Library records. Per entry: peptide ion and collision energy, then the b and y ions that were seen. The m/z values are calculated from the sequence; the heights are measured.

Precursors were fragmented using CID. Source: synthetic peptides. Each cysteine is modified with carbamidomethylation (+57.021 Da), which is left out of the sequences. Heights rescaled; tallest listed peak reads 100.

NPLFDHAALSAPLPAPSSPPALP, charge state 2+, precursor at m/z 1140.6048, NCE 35
325.187	1	b3
397.245	2	y4
472.255	1	b4
494.297	11	y5
581.329	2	y6
587.282	1	b5
668.361	2	y7
674.356	1	b13^2
724.341	1	b6
758.401	1	b15^2
765.414	17	y8
795.378	3	b7
836.451	3	y9
847.467	1	y18^2
850.444	1	b17^2
866.416	8	b8
893.960	1	b18^2
933.504	33	y10
942.486	2	b19^2
978.515	2	y20^2
979.500	24	b9
991.013	2	b20^2
1026.531	14	b21^2
1035.057	3	y21^2
1046.588	4	y11
1066.532	15	b10
1083.073	100	b22^2
1083.583	100	y22^2
1143.641	1	y12
1214.678	12	y13
1234.621	3	b12
1301.710	11	y14
1347.706	41	b13
1414.794	3	y15
1444.758	4	b14
1485.831	1	y16
1515.795	38	b15
1556.868	1	y17
1612.848	2	b16
1693.927	1	y18
1699.880	4	b17
1786.912	12	b18
1808.954	1	y19
1883.965	1	b19
1956.023	1	y20

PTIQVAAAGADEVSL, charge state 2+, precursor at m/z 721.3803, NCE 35
219.134	2	y2
312.192	2	b3
318.202	2	y3
440.250	3	b4
447.245	2	y4
539.319	10	b5
562.272	9	y5
610.356	100	b6
633.309	13	y6
681.393	18	b7
690.330	32	y7
752.430	22	b8
761.368	14	y8
809.452	7	b9
832.405	14	y9
880.489	6	b10
903.442	8	y10
995.516	19	b11
1002.510	3	y11
1124.558	3	b12
1130.569	3	y12
1223.627	5	b13
1243.653	1	y13
1310.659	2	b14

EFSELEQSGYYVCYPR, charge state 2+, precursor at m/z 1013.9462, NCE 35
364.150	1	b3
435.235	30	y3
493.193	3	b4
539.245	1	y8^2
595.266	100	y4
606.277	8	b5
646.790	1	y10^2
694.334	80	y5
711.311	1	y11^2
735.320	12	b6
767.853	2	y12^2
832.375	3	y13^2
857.397	100	y6
863.378	15	b7
949.425	1	y15^2
950.410	21	b8
1020.461	19	y7
1077.482	86	y8
1164.514	87	y9
1170.495	29	b10
1292.573	53	y10
1333.558	25	b11
1421.615	38	y11
1432.627	31	b12
1534.699	9	y12
1592.657	14	b13
1663.742	2	y13
1750.774	1	y14
1755.721	11	b14
1852.773	1	b15

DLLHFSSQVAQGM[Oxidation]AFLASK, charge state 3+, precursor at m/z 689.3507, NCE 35
229.118	3	b2
234.145	12	y2
240.134	1	b4^2
283.171	3	y5^2
305.182	25	y3
318.689	2	y6^2
342.202	5	b3
357.184	2	b6^2
392.207	7	y7^2
418.266	32	y4
420.718	12	y8^2
464.730	9	b8^2
479.261	8	b4
484.747	29	y9^2
514.264	93	b9^2
520.266	42	y10^2
549.783	95	b10^2
565.334	35	y5
569.800	15	y11^2
613.812	51	b11^2
626.330	21	b5
633.829	42	y12^2
636.372	45	y6
642.323	44	b12^2
677.345	91	y13^2
713.362	8	b6
715.840	12	b13^2
720.861	9	y14^2
751.359	49	b14^2
783.407	26	y7
794.395	9	y15^2
800.394	2	b7
840.428	91	y8
862.925	11	y16^2
881.435	69	b16^2
916.954	100	b17^2
919.467	26	y17^2
928.452	31	b8
960.470	25	b18^2
968.487	69	y9
1027.521	39	b9
1039.524	18	y10
1098.558	18	b10
1138.593	5	y11
1226.616	4	b11
1266.651	1	y12

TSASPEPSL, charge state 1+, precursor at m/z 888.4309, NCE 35
316.187	36	y3
347.156	5	b4
444.209	3	b5
445.229	1	y4
542.282	100	y5
573.251	41	b6
629.314	35	y6
670.304	3	b7
700.351	12	y7
757.336	19	b8
787.383	2	y8

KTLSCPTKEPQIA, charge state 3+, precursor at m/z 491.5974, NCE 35
172.121	1	b3^2
203.139	8	y2
230.150	1	b2
295.652	1	b5^2
331.198	1	y3
343.198	1	y6^2
343.234	1	b3
344.178	1	b6^2
393.721	1	y7^2
394.702	1	b7^2
428.250	2	y4
430.266	1	b4
442.248	7	y8^2
458.750	2	b8^2
522.263	1	y9^2
523.271	4	b9^2
557.293	1	y5
565.779	1	y10^2
571.797	1	b10^2
590.297	4	b5
622.321	1	y11^2
635.827	100	b11^2
685.388	2	y6
687.349	1	b6
692.369	49	b12^2
786.436	1	y7
788.397	1	b7
883.488	1	y8
916.492	1	b8
1045.535	1	b9
1130.551	1	y10
1142.587	1	b10

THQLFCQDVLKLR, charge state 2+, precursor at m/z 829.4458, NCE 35
239.114	13	b2
288.203	10	y2
367.172	33	b3
372.242	1	y6^2
416.298	18	y3
436.272	1	y7^2
458.211	1	b7^2
480.257	18	b4
516.287	3	y8^2
529.382	24	y4
565.258	2	b9^2
589.821	6	y9^2
621.800	1	b10^2
627.325	22	b5
628.450	55	y5
646.363	5	y10^2
710.392	81	y11^2
742.390	4	b12^2
743.477	20	y6
778.922	40	y12^2
787.356	13	b6
871.536	24	y7
915.414	9	b7
1030.441	33	b8
1031.567	89	y8
1129.510	20	b9
1178.635	100	y9
1242.594	26	b10
1291.719	80	y10
1370.688	8	b11
1419.778	58	y11
1483.773	11	b12

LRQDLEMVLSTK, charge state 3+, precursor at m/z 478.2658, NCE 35
147.113	4	y1
168.100	1	y3^2
224.642	1	y4^2
248.160	5	y2
257.143	4	b4^2
270.192	4	b2
274.176	12	y5^2
313.685	30	b5^2
335.193	46	y3
339.696	48	y6^2
378.206	100	b6^2
398.251	4	b3
404.218	13	y7^2
443.726	73	b7^2
448.277	95	y4
493.260	82	b8^2
513.278	17	b4
518.273	1	y9^2
547.345	67	y5
549.802	47	b9^2
582.302	2	y10^2
593.318	9	b10^2
626.362	25	b5
643.842	5	b11^2
660.353	6	y11^2
678.385	85	y6
755.405	39	b6
807.428	26	y7
886.445	13	b7
920.512	1	y8
985.514	3	b8

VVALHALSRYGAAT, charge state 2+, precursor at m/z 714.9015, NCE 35
262.140	1	y3
270.181	5	b3
319.161	1	y4
363.182	2	y7^2
383.265	2	b4
396.242	1	b8^2
455.243	1	y9^2
474.293	4	b9^2
482.225	3	y5
520.324	17	b5
523.773	19	y10^2
555.825	8	b10^2
580.315	7	y11^2
584.335	16	b11^2
591.361	15	b6
615.833	13	y12^2
619.854	52	b12^2
638.326	8	y6
655.372	100	b13^2
665.367	3	y13^2
704.445	8	b7
725.358	17	y7
791.477	4	b8
838.442	22	y8
909.479	34	y9
947.578	10	b9
1046.538	25	y10
1110.642	4	b10
1159.622	2	y11
1167.663	1	b11
1230.659	3	y12
1238.700	1	b12
1309.738	1	b13

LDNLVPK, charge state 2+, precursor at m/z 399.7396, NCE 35
147.113	5	y1
229.118	32	b2
244.166	100	y2
285.684	1	y5^2
343.161	35	b3
343.198	35	y6^2
343.234	35	y3
456.245	25	b4
456.318	25	y4
555.314	45	b5
570.361	79	y5
652.366	3	b6
685.388	36	y6

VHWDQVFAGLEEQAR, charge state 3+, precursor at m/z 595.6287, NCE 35
175.119	4	y1
212.111	1	b3^2
237.135	2	b2
246.156	16	y2
252.132	1	y4^2
316.654	4	y5^2
333.653	1	b5^2
373.196	14	y6^2
374.215	25	y3
383.188	6	b6^2
401.706	21	y7^2
423.214	1	b3
437.225	22	y8^2
456.722	31	b7^2
492.240	70	b8^2
503.257	72	y4
510.759	30	y9^2
520.751	38	b9^2
538.241	2	b4
560.293	4	y10^2
577.293	71	b10^2
624.323	1	y11^2
632.300	100	y5
641.814	76	b11^2
666.299	7	b5
681.836	1	y12^2
706.336	33	b12^2
745.384	18	y6
765.368	30	b6
770.365	46	b13^2
774.876	4	y13^2
802.405	70	y7
805.884	44	b14^2
843.405	1	y14^2
873.442	23	y8
912.436	16	b7
983.473	20	b8
1020.511	5	y9
1040.495	26	b9
1119.579	1	y10
1153.579	4	b10
1282.621	1	b11
1411.664	1	b12

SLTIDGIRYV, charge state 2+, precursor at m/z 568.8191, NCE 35
201.123	9	b2
281.150	15	y2
302.171	9	b3
304.182	1	y5^2
415.255	5	b4
418.237	1	y7^2
428.748	12	b8^2
437.251	27	y3
468.761	18	y8^2
510.280	69	b9^2
525.303	12	y9^2
530.282	13	b5
550.335	100	y4
587.304	4	b6
607.356	20	y5
700.388	7	b7
722.383	33	y6
835.467	11	y7
856.489	26	b8
936.515	23	y8
1019.552	10	b9

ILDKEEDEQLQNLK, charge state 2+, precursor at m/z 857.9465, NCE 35
260.197	4	y2
342.202	6	b3
374.240	24	y3
422.208	1	b7^2
470.297	10	b4
494.259	1	y8^2
502.298	27	y4
550.759	1	b9^2
558.780	1	y9^2
599.340	37	b5
607.301	3	b10^2
615.382	37	y5
623.302	1	y10^2
671.330	4	b11^2
687.349	42	y11^2
728.352	43	b12^2
728.383	43	b6
743.441	29	y6
744.862	68	y12^2
784.894	24	b13^2
843.409	82	b7
872.484	100	y7
972.452	21	b8
987.511	64	y8
1100.511	27	b9
1116.553	82	y9
1213.595	29	b10
1245.596	89	y10
1341.653	24	b11
1373.691	7	y11
1455.696	12	b12
1488.718	16	y12
1568.780	11	b13
1601.802	1	y13